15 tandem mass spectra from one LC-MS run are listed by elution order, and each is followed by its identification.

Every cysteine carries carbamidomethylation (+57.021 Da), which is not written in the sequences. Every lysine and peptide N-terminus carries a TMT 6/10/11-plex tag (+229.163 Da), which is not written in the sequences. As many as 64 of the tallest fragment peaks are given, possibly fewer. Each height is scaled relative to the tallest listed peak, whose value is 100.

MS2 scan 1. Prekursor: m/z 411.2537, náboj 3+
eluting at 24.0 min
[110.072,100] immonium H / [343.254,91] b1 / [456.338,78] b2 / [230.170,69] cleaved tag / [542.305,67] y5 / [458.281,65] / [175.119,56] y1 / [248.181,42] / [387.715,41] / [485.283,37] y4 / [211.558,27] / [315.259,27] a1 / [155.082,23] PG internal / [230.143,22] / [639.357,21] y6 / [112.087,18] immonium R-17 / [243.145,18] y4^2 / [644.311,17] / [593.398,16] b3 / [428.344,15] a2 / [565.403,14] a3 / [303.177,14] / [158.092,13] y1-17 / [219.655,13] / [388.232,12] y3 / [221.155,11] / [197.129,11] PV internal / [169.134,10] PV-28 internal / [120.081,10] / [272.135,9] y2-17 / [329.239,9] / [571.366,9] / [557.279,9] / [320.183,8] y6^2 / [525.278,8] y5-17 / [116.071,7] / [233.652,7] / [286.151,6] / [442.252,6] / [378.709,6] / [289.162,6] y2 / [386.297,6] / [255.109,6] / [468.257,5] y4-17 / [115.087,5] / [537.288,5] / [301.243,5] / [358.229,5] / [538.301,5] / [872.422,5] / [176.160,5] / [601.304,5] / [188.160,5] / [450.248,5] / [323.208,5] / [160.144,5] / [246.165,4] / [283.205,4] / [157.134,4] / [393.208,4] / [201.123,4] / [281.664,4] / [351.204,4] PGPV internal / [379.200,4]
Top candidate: LLHPGPVNR (99%)
Monoisotopic mass: 1230.7400 Da
Error: -0.6 ppm
Source protein: Aspartate carbamoyltransferase catalytic subunit (pyrB, Q31QG7)

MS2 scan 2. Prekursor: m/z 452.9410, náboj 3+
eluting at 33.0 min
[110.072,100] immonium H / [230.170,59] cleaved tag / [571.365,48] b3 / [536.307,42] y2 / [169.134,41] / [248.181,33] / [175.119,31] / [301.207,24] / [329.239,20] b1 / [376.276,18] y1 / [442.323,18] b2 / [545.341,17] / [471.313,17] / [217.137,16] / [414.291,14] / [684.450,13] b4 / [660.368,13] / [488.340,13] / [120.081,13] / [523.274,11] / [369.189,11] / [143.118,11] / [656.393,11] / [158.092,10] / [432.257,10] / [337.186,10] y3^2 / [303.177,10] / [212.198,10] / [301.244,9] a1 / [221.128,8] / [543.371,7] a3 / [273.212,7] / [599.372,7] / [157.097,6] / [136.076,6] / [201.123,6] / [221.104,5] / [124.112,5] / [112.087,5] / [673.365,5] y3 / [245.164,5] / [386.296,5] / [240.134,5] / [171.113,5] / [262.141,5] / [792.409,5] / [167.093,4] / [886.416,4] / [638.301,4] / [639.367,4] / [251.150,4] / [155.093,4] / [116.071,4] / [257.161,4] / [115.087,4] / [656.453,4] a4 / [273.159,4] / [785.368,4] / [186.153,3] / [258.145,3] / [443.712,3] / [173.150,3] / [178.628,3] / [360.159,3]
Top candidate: VIELHCK (99%)
Monoisotopic mass: 1355.8001 Da
Error: +0.8 ppm

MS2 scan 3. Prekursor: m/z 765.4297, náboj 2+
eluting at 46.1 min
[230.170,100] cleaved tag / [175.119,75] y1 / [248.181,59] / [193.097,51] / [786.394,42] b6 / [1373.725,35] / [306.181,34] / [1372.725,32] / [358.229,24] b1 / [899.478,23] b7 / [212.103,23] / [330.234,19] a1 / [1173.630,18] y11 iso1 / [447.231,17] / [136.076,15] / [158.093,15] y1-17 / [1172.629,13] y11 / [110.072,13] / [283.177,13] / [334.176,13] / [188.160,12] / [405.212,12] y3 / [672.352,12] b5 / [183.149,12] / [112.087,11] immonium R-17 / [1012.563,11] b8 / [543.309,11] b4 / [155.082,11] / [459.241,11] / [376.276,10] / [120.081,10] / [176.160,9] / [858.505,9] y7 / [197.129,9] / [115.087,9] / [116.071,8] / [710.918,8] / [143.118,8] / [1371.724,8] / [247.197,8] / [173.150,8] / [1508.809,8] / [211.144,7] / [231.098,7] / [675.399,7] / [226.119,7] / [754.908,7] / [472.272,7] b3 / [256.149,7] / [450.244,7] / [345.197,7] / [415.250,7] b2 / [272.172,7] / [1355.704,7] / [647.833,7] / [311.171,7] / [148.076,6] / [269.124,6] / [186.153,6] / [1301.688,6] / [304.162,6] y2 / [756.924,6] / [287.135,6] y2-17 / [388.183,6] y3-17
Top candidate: QGGAENLLLTER (99%)
Monoisotopic mass: 1528.8412 Da
Error: +2.4 ppm

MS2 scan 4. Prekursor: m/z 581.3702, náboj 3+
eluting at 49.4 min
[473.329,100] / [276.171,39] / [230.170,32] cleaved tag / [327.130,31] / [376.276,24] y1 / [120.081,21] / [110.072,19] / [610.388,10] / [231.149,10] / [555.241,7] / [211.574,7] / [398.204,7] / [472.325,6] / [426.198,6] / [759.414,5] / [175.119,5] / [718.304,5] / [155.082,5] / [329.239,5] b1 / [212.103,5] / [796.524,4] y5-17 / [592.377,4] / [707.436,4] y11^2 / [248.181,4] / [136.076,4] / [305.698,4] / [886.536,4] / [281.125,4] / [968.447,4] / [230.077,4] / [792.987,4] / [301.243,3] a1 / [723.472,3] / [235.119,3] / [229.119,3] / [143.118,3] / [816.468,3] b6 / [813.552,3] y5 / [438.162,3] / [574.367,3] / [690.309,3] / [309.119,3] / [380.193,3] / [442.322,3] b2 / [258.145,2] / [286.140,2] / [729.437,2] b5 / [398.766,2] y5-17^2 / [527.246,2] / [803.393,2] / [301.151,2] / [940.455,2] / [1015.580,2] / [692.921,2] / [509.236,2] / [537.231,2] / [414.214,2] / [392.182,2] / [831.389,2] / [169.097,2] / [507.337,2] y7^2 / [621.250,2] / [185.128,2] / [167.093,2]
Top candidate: VIASESIPALRK (90%)
Monoisotopic mass: 1741.0867 Da
Error: +1.2 ppm

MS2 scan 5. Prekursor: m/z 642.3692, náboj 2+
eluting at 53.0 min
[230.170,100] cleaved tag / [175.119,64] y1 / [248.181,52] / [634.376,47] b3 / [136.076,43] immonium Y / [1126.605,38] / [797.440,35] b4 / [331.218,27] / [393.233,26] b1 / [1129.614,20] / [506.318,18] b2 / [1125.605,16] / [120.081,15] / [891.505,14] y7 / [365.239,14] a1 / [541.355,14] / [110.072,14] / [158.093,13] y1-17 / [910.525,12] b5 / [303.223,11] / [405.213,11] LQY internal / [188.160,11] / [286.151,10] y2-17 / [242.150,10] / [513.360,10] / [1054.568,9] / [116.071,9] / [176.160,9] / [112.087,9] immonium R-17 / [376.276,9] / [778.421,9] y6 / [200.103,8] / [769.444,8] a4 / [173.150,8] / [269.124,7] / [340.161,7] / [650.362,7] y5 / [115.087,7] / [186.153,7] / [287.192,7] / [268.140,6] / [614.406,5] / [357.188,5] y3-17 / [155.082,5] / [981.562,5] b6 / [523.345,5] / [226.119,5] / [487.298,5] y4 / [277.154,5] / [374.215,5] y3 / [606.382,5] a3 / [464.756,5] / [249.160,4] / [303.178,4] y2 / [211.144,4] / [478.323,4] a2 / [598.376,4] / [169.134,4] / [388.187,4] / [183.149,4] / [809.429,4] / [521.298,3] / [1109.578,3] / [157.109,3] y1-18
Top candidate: YLQYLAQR (99%)
Monoisotopic mass: 1282.7237 Da
Error: +0.1 ppm

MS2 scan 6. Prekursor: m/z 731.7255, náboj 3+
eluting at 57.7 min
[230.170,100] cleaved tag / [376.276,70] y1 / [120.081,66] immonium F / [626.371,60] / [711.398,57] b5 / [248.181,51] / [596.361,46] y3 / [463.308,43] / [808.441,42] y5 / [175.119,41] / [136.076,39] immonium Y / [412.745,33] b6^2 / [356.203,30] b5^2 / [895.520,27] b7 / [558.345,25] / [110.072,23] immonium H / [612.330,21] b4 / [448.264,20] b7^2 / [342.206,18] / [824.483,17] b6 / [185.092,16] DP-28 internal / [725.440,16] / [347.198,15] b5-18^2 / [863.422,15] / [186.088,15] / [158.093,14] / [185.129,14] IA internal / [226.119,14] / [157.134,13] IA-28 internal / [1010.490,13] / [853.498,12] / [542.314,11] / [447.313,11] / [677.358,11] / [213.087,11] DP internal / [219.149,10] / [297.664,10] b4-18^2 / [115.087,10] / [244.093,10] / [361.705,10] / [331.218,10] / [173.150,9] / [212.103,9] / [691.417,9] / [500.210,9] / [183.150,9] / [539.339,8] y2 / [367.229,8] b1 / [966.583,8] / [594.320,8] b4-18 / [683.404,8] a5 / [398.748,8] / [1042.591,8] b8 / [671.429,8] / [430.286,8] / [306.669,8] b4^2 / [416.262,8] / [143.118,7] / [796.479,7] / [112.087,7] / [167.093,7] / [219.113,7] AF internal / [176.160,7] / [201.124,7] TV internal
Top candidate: HGSTVIAFVEDPDGYK (99%)
Monoisotopic mass: 2192.1519 Da
Error: +1.2 ppm
Source protein: lactoylglutathione lyase (Synpcc7942_0638, Q31QJ9)

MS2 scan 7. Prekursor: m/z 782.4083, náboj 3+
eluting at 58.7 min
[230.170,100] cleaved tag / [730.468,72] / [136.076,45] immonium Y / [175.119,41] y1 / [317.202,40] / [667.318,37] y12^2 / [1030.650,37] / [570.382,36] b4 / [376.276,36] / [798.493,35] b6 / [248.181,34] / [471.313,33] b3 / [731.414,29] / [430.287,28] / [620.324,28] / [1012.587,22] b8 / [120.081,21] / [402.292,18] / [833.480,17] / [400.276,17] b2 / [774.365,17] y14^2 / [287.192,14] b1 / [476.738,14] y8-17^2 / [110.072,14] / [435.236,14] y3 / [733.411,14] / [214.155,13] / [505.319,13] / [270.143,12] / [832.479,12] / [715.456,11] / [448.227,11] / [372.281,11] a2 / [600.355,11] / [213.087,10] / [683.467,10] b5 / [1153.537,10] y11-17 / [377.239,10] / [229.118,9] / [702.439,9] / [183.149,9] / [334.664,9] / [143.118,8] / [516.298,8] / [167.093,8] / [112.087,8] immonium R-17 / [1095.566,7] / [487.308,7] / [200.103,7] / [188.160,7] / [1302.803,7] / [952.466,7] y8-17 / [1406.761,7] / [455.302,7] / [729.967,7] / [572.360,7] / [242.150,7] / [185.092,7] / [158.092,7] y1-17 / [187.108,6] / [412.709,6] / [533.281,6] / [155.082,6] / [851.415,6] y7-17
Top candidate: GIAVLDVDYGGSTGYGRPYR (90%)
Monoisotopic mass: 2344.2014 Da
Error: +0.7 ppm

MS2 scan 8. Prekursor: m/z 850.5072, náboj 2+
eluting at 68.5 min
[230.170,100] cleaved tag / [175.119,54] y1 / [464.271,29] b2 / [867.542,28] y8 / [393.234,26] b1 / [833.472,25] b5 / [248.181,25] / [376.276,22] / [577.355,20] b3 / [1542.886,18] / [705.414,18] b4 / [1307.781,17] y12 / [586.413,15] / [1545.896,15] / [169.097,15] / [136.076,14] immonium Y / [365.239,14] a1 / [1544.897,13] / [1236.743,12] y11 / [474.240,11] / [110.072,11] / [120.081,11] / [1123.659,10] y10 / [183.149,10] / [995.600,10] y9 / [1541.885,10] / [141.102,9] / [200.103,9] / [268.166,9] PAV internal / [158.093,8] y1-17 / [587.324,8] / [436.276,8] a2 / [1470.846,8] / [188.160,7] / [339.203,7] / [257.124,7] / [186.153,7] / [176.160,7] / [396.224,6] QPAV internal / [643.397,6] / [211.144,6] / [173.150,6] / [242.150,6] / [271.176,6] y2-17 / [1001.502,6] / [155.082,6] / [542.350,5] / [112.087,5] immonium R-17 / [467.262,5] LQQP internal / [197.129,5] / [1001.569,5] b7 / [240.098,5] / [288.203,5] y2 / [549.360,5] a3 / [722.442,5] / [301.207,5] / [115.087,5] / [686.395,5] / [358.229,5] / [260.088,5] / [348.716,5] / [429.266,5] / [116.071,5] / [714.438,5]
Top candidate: YALQQPAVQALLR (99%)
Monoisotopic mass: 1698.9984 Da
Error: +0.9 ppm
Likely interfering peptide: EDLVGEELPLK, charge 2, m/z 850.50; its peaks: y1 376.276, b2 474.240, y3 586.413, b3 587.324, b4 686.395, b7 1001.502

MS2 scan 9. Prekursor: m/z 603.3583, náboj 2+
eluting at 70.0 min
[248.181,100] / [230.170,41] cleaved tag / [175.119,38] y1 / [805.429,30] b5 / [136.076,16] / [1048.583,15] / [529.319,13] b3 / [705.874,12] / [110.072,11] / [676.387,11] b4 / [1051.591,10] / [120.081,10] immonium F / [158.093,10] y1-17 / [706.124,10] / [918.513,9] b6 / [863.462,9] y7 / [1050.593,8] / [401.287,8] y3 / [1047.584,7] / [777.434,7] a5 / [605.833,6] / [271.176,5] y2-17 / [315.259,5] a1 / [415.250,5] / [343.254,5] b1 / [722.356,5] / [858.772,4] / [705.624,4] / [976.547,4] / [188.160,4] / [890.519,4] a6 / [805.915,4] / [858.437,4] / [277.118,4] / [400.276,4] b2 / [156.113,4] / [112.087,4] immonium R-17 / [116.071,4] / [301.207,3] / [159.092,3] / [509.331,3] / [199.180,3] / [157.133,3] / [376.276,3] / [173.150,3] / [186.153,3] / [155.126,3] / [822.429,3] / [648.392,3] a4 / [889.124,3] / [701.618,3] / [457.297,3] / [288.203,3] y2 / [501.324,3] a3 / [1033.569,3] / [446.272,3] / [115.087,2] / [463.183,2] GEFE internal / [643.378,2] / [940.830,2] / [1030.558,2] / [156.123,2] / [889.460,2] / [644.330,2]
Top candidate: LGEFELLR (99%)
Monoisotopic mass: 1204.7019 Da
Error: +0.2 ppm

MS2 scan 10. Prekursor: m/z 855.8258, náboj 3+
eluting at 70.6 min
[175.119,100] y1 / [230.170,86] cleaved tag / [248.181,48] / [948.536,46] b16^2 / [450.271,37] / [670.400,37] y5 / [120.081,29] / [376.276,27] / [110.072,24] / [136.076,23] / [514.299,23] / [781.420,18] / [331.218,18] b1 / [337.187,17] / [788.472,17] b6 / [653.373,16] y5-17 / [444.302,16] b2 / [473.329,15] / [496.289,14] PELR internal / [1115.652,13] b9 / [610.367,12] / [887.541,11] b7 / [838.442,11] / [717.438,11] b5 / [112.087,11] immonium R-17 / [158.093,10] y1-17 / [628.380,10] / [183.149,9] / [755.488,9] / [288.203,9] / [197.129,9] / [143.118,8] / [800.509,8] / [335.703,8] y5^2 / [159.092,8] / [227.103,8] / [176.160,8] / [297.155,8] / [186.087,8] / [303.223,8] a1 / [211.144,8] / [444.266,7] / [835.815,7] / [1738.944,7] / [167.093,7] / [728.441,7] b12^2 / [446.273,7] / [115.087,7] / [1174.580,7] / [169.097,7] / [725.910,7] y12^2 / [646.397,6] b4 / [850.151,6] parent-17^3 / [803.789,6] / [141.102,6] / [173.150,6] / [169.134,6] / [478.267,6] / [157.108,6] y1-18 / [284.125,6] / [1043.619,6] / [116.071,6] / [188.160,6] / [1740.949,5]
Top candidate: TLTTAAVLDALRPVEDPELRR (98%)
Monoisotopic mass: 2564.4489 Da
Error: +2.6 ppm
Source protein: Iron-sulfur cluster carrier protein (Synpcc7942_1105, Q31P84)

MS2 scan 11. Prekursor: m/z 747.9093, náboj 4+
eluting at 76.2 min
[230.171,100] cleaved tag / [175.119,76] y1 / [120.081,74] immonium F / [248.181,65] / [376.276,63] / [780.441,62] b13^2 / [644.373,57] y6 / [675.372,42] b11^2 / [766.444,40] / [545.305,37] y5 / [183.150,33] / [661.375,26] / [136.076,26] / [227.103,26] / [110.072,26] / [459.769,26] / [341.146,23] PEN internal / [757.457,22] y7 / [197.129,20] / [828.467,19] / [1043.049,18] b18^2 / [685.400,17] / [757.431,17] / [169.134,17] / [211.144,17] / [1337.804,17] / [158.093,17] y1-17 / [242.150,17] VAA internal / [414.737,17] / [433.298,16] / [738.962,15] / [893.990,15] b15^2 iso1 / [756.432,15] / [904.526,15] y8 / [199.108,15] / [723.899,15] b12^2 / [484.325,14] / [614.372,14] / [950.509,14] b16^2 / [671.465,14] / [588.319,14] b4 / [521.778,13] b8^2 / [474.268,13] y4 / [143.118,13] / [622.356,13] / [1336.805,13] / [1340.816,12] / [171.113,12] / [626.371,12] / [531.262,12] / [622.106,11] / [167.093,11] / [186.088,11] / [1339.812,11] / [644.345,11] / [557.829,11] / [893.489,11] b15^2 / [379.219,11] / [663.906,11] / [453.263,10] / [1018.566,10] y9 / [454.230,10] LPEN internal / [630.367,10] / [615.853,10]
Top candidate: SEAASPNRPPLPLPENANFIVAAVER (99%)
Monoisotopic mass: 2987.6032 Da
Error: +1.6 ppm
Source protein: PDZ/DHR/GLGF (Synpcc7942_1101, Q31P88)

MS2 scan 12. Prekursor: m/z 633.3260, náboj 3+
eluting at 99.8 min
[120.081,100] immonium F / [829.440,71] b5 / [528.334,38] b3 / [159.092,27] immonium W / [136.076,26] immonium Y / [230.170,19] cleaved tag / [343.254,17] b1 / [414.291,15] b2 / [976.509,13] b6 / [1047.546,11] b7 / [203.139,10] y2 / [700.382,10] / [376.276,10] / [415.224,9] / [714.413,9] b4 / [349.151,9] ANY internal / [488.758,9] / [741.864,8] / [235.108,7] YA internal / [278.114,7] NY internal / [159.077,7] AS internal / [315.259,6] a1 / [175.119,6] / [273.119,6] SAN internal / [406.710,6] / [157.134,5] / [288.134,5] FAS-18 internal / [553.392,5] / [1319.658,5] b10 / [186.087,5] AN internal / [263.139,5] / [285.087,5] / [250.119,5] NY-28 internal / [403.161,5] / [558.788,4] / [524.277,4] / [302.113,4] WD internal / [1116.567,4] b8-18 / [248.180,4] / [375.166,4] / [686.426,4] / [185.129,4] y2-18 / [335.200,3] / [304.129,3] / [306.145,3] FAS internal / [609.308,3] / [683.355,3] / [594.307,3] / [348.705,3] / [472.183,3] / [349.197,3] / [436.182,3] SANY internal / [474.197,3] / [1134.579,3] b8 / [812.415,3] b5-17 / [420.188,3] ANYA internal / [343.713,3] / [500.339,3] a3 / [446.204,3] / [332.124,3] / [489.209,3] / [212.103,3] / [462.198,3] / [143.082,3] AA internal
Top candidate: LANWDFASANYAAAIA (99%)
Monoisotopic mass: 1896.9573 Da
Error: -0.6 ppm

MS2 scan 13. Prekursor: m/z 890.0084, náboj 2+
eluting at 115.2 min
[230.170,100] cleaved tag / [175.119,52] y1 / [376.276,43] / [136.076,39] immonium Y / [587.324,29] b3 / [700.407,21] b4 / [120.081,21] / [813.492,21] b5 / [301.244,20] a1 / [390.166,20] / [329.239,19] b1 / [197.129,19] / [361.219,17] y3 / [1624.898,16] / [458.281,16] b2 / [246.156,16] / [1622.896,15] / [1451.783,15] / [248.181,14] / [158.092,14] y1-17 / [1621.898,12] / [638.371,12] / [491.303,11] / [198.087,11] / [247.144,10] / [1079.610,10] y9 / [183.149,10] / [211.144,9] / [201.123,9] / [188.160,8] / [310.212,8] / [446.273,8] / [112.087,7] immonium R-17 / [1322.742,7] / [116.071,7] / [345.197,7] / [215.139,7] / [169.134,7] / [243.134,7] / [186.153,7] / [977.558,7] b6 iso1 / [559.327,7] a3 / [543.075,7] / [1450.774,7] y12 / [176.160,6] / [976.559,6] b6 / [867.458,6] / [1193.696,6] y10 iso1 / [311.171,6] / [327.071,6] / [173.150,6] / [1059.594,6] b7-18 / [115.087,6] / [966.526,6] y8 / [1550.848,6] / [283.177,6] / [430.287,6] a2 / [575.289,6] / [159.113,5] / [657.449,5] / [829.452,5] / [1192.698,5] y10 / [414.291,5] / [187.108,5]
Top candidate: VEEILYTVLESVR (99%)
Monoisotopic mass: 1778.0029 Da
Error: -0.3 ppm
Source protein: Methionine--tRNA ligase (metG, Q31P47)

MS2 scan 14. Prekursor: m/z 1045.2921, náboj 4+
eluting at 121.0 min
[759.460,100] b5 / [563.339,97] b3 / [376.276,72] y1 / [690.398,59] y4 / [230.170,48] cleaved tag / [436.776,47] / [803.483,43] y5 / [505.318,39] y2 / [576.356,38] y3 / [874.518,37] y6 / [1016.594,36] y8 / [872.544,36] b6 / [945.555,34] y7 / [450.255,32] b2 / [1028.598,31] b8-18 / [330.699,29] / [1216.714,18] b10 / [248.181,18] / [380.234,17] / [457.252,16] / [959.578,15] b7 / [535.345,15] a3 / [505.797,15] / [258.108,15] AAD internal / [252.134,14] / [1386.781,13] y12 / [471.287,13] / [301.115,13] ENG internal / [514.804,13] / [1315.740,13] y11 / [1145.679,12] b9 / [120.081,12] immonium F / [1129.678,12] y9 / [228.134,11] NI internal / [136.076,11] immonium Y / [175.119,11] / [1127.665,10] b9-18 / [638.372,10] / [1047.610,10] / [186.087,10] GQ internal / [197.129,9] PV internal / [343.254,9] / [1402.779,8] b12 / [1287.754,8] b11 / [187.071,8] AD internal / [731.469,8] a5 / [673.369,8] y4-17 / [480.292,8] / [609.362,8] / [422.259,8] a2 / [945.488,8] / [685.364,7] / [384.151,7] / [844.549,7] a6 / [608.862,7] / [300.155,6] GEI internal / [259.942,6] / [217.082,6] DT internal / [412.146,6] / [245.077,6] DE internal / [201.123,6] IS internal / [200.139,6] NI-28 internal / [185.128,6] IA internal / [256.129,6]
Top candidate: GYIPVISSVAADENGQSFNINADTVAGEIAAALNAEK (99%)
Monoisotopic mass: 4177.1585 Da
Error: -4.6 ppm
Source protein: Acetylglutamate kinase (argB, Q6V1L5)

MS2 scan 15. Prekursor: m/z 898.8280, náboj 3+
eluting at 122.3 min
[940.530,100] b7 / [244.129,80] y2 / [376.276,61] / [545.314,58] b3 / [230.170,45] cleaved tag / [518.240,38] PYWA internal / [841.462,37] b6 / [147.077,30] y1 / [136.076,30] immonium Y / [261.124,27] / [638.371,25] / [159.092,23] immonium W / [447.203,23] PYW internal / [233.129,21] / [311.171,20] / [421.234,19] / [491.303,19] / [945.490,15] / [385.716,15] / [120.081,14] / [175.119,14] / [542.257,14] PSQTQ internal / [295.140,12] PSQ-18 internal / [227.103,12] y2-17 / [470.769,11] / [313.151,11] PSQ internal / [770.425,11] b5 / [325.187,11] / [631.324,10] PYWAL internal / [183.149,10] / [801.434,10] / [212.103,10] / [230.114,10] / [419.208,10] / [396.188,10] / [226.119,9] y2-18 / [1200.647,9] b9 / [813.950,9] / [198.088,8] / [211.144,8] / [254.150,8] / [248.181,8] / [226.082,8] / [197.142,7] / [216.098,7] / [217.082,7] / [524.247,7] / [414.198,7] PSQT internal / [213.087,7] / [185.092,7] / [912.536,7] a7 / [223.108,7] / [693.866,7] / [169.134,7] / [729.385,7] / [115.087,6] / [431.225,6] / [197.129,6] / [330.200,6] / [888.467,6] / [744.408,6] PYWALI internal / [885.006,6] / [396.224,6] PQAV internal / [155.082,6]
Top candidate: TVDPQAVPYWALILIPSQTQPQ (90%)
Monoisotopic mass: 2693.4631 Da
Error: -0.4 ppm
Source protein: Cobalt-factor II C20-methyltransferase / precorrin-2 C20-methyltransferase (Synpcc7942_1853, Q31M36)

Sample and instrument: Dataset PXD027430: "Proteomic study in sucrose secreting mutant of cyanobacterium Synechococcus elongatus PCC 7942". The sample comes from Synechococcus elongatus PCC 7942 = FACHB-805. Sample conditions: strain: PCC 7942. Digested with trypsin. Instrument of acquisition: Q Exactive HF.